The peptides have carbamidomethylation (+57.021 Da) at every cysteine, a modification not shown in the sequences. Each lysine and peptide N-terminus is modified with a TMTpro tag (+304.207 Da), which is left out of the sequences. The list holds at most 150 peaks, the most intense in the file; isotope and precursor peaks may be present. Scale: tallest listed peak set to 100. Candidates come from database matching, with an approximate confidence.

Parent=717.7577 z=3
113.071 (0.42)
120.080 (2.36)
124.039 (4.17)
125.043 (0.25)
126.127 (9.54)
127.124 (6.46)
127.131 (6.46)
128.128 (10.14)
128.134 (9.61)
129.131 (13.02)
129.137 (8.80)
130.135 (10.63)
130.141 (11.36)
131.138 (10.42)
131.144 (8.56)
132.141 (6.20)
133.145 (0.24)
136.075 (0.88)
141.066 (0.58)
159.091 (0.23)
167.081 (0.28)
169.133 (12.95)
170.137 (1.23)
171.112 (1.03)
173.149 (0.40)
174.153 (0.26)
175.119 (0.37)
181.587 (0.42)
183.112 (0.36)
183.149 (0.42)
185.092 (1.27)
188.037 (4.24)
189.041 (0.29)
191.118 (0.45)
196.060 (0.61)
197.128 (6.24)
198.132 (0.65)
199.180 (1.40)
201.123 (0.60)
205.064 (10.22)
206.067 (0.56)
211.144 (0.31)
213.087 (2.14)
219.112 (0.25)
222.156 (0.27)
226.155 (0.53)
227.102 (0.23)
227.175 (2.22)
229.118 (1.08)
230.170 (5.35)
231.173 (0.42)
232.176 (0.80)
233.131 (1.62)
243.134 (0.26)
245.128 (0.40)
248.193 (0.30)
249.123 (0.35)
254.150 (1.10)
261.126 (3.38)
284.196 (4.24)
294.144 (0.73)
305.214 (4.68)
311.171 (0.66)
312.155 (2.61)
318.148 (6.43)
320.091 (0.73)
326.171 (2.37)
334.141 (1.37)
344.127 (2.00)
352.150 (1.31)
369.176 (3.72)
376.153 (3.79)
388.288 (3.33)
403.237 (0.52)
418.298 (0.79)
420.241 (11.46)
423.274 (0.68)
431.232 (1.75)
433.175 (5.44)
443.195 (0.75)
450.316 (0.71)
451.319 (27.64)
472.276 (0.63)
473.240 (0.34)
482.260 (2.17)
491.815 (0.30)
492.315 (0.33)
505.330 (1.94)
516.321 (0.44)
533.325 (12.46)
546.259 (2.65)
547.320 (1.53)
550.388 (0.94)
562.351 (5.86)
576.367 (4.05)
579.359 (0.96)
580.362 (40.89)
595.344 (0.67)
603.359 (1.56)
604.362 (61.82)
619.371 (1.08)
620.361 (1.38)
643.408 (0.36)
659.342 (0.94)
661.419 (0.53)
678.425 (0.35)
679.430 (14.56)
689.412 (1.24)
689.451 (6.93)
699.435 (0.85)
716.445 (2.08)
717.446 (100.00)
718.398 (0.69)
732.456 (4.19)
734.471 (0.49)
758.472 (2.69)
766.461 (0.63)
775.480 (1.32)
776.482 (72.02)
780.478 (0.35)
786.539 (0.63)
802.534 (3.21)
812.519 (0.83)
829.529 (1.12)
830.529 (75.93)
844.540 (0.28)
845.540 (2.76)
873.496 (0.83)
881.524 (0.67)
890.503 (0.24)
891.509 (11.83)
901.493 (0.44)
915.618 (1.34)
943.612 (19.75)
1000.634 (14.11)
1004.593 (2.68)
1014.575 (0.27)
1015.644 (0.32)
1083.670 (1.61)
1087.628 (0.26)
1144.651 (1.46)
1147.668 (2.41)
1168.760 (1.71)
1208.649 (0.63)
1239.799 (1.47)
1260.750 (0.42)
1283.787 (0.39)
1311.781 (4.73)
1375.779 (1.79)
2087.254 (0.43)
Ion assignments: 830.529 b5+ | 776.482 y4+ | 604.362 b3+ | 580.362 y2+ | 451.319 y1+ | 943.612 b6+ | 679.430 y3+ | 1000.634 b7+ | 129.131 tag reporter | 169.133 internal PV-CO | 533.325 b2+ | 891.509 y5+ | 420.241 b1+ | 130.141 tag reporter | 130.135 tag reporter | 131.138 tag reporter | 205.064 internal GM[+15.9949] | 128.128 tag reporter | 128.134 tag reporter | 126.127 tag reporter | 129.137 tag reporter | 131.144 tag reporter | 127.124 tag reporter | 127.131 tag reporter | 318.148 internal LGM[+15.9949] | 197.128 internal PV | 132.141 tag reporter | 562.351 y2-H2O+ | 433.175 internal GM[+15.9949]LD | 1311.781 b10-CH4SO+ | 305.214 whole tag | 284.196 internal LLG | 576.367 a3+ | 376.153 internal M[+15.9949]LD | 261.126 internal M[+15.9949]L | 802.534 a5+ | 758.472 y4-H2O+ | 1004.593 y6+ | 312.155 internal DPV | 1147.668 b8+ | 326.171 internal LDP | 227.175 internal IL | 213.087 internal DP | 505.330 a2+ | 1375.779 b10+ | 431.232 internal LLGM[+15.9949] | 233.131 internal M[+15.9949]L-CO | 1083.670 b8-CH4SO+ | 1144.651 y8-CH4SO+ | 199.180 internal IL-CO | 915.618 a6+ | 185.092 internal DP-CO | 170.137 internal PV-CO iso1 | 229.118 internal LD | 171.112 internal LG | 699.435 b4-H2O+ | 812.519 b5-H2O+ | 873.496 y5-H2O+ | 198.132 internal PV iso1 | 1208.649 y8+ | 201.123 internal LD-CO | 206.067 internal GM[+15.9949] iso1 | 661.419 y3-H2O+ | 1260.750 b9+ | 1087.628 y7-CH4SO+ | 133.145 tag reporter
Sequence: DLAILLGM[+15.9949]LDPVEK (99%)
Chemical formula: C85[13C]14H169N17[15N]4O28S; Calculated monoisotopic mass: 2150.2518 Da; Mass error: -0.2 ppm; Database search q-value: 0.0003; Protein match: Peroxiredoxin-6 (Prdx6, O08709); Taxon: Mus musculus

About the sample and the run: The origin of the sample is Mus musculus. Sample details: material: chondrocytes; extract: total protein (unenriched); fraction: 01. Proteolysis: trypsin. Measured on Orbitrap Fusion Lumos.